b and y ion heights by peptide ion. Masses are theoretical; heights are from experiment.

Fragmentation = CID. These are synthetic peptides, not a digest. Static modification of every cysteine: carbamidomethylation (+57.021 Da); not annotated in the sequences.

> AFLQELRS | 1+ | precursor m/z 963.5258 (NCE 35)
332.197 50 b3
375.235 320 y3
460.255 50 b4
504.278 40 y4
589.298 180 b5
632.336 40 y5
702.382 140 b6
745.420 110 y6
858.483 999 b7
892.489 30 y7

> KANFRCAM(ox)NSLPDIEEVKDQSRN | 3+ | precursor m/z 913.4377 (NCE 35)
376.194 42 y3
488.246 83 y8 2+
504.252 458 y4
552.768 83 y9 2+
555.253 83 b9 2+
598.769 166 b10 2+
609.310 624 y10 2+
617.352 83 b5
619.279 500 y5
655.311 833 b11 2+
703.837 83 b12 2+
715.350 999 y12 2+
747.374 500 y6
761.350 458 b13 2+
771.892 83 y13 2+
777.382 83 b6
815.408 83 y14 2+
817.893 125 b14 2+
846.443 416 y7
848.420 291 b7
872.429 83 y15 2+
882.414 333 b15 2+
946.935 291 b16 2+
975.485 333 y8
995.455 42 b8
996.469 333 b17 2+
1060.517 333 b18 2+
1061.481 166 y18 2+
1104.528 416 y9
1109.498 208 b9
1118.030 624 b19 2+
1182.060 83 b20 2+
1196.530 42 b10
1217.612 333 y10
1225.576 42 b21 2+
1305.605 42 y22 2+
1309.614 541 b11
1332.639 83 y11
1429.692 999 y12
1521.694 125 b13

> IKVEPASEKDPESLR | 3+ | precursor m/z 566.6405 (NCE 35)
242.186 40 b2
301.169 20 y5 2+
341.255 20 b3
358.682 10 y6 2+
375.235 20 y3
470.297 20 b4
549.295 70 b10 2+
601.330 180 y5
614.812 250 y11 2+
679.333 50 y12 2+
716.357 50 y6
728.868 999 y13 2+
792.915 50 y14 2+
854.462 20 b8

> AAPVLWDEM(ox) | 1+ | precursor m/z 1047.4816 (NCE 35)
339.203 30 b4
410.123 30 y3
452.287 80 b5
596.202 290 y4
638.366 330 b6
709.286 290 y5
753.393 200 b7
808.355 20 y6
882.436 579 b8
905.407 999 y7
976.444 20 y8

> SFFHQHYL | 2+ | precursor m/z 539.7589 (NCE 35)
235.108 130 b2
295.165 280 y2
349.174 70 y5 2+
382.176 30 b3
392.680 230 b6 2+
422.709 559 y6 2+
432.224 100 y3
474.212 999 b7 2+
496.243 100 y7 2+
519.235 190 b4
560.283 130 y4
647.294 70 b5
697.342 280 y5
784.353 589 b6
844.410 250 y6
947.416 20 b7

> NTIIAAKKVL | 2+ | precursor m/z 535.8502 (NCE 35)
216.098 303 b2
231.170 141 y2
315.221 30 y6 2+
329.182 494 b3
356.721 61 b7 2+
359.265 182 y3
371.763 40 y7 2+
420.769 61 b8 2+
428.305 343 y8 2+
442.266 192 b4
470.303 787 b9 2+
478.829 394 y9 2+
487.360 202 y4
513.303 313 b5
558.397 272 y5
584.340 81 b6
629.434 666 y6
712.435 61 b7
742.519 999 y7
840.530 262 b8
855.603 303 y8
939.599 30 b9

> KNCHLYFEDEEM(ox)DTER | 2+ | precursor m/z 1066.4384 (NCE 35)
403.176 10 b3
405.209 120 y3
520.236 40 y4
540.235 70 b4
604.264 20 b9 2+
653.319 170 b5
667.272 60 y5
668.785 10 b10 2+
733.306 20 b11 2+
796.314 60 y6
806.824 20 b12 2+
816.382 190 b6
865.354 60 y13 2+
925.357 280 y7
945.369 150 y14 2+
963.451 140 b7
979.383 20 b15 2+
1002.391 999 y15 2+
1040.384 170 y8
1092.493 120 b8
1169.426 140 y9
1207.520 320 b9
1316.495 250 y10
1336.563 70 b10
1465.605 80 b11
1479.558 350 y11
1592.642 140 y12
1612.641 20 b12
1727.668 100 b13
1729.701 80 y13
1889.732 20 y14
1957.758 40 b15

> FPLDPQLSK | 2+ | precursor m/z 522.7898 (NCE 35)
234.145 30 y2
245.128 100 b2
286.674 10 y5 2+
347.229 20 y3
358.213 30 b3
400.729 20 y7 2+
449.256 999 y8 2+
473.239 310 b4
572.340 450 y5
687.367 190 y6
698.351 20 b6
800.451 360 y7
811.435 30 b7
897.504 60 y8
898.467 40 b8

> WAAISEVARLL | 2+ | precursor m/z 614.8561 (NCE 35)
245.186 130 y2
258.124 140 b2
329.161 310 b3
401.287 220 y3
442.245 200 b4
450.779 20 y8 2+
472.324 300 y4
486.298 40 y9 2+
492.767 999 b9 2+
521.816 40 y10 2+
529.277 60 b5
549.309 979 b10 2+
571.393 350 y5
658.320 60 b6
700.435 190 y6
757.388 120 b7
787.467 809 y7
828.425 110 b8
900.551 230 y8
971.588 370 y9
984.526 420 b9
1042.625 30 y10
1097.610 90 b10

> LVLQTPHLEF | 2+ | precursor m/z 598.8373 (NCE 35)
213.160 250 b2
295.129 70 y2
326.244 110 b3
408.213 20 y3
436.219 20 y7 2+
451.777 20 b8 2+
454.302 140 b4
492.761 739 y8 2+
516.298 340 b9 2+
542.295 30 y9 2+
545.272 80 y4
555.350 160 b5
642.325 390 y5
743.372 539 y6
789.462 40 b7
871.431 360 y7
902.546 60 b8
984.515 999 y8
1031.588 120 b9
1083.583 30 y9

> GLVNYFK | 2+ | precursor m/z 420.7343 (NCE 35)
147.113 30 y1
171.113 260 b2
270.181 100 b3
294.181 50 y2
335.682 140 y5 2+
384.224 20 b4
392.224 50 y6 2+
457.245 50 y3
547.287 30 b5
571.287 370 y4
670.356 999 y5
694.356 50 b6

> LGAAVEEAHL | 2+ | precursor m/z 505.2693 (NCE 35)
171.113 120 b2
242.150 170 b3
269.161 60 y2
299.645 20 y5 2+
313.187 260 b4
340.198 100 y3
349.179 50 y6 2+
384.698 300 y7 2+
412.255 440 b5
420.217 180 y8 2+
439.722 310 b9 2+
448.727 110 y9 2+
469.241 230 y4
541.298 80 b6
598.283 999 y5
670.341 60 b7
697.352 839 y6
741.378 50 b8
768.389 410 y7
839.426 250 y8
878.437 90 b9
896.447 180 y9